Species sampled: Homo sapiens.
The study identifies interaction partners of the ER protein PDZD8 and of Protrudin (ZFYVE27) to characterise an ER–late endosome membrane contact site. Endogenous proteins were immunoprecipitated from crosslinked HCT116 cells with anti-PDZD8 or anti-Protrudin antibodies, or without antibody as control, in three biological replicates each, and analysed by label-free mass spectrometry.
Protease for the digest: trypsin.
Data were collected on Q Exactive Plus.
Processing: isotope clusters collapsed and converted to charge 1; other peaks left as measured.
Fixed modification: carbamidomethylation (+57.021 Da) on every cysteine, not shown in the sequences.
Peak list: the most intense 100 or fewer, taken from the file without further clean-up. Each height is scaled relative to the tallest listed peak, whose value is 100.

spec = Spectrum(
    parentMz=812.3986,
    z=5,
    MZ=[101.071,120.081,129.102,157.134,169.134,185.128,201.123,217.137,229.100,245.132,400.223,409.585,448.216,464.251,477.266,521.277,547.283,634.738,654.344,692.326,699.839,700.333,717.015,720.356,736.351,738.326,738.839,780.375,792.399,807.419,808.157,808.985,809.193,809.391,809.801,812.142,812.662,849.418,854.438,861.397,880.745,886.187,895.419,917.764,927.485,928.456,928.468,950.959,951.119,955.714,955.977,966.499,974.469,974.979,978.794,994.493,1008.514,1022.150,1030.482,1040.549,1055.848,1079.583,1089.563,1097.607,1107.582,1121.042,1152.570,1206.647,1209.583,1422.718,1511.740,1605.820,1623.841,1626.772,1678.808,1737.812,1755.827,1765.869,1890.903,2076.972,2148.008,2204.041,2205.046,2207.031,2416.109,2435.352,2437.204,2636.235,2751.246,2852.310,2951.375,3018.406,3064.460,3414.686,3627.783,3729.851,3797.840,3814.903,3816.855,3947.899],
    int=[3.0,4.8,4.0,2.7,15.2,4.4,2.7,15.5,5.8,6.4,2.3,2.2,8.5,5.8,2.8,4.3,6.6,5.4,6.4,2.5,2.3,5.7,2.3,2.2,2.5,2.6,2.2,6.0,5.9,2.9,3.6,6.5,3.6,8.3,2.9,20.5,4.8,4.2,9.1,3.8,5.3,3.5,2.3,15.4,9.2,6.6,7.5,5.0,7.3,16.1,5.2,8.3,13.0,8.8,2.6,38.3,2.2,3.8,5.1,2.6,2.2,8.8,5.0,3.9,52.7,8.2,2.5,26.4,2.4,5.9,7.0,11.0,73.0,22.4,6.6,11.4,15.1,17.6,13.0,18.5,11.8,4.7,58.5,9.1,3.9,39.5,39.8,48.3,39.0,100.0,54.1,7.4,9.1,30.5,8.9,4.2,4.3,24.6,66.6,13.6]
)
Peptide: SADHKNLEVIVTN[Deamidated]GYDKDGFVQDIQNDIHASSSLNGR - 85%
Backbone bonds with an ion: 15 of 36; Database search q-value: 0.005; From protein: Acyl-CoA-binding domain-containing protein 5 (ACBD5, Q5T8D3); Residues: 225-261; Taxon: Homo sapiens; Precursor neutral mass: 4056.957 Da; Residues the ladder does not order: S1-E8, G14-Y15, D16-F20, Q25-D27, H29-A30, S31-R37
Ions assigned:
- immonium Q, 101.071
- immonium F, 120.081
- int. VT, 201.123
- b8^2, 448.216
- y10^2, 521.277
- b12^2, 654.344
- y13^2, 699.839
- y7, 720.356
- prec-17^5, 808.985
- prec-17^5 M+1, 809.193
- prec-17^5 M+2, 809.391
- b8, 895.419
- y25^3, 917.764
- y9, 928.456
- a9, 966.499
- b9, 994.493
- y28^3, 1022.150
- a10, 1079.583
- b10-18, 1089.563
- b10, 1107.582
- b21^2, 1152.570
- b11, 1206.647
- b13, 1422.718
- y14, 1511.740
- y15, 1626.772
- y16-17, 1737.812
- b20, 2205.046
- y22, 2416.109
- y24, 2636.235
- y25, 2751.246
- y26, 2852.310
- y27, 2951.375
- y28, 3064.460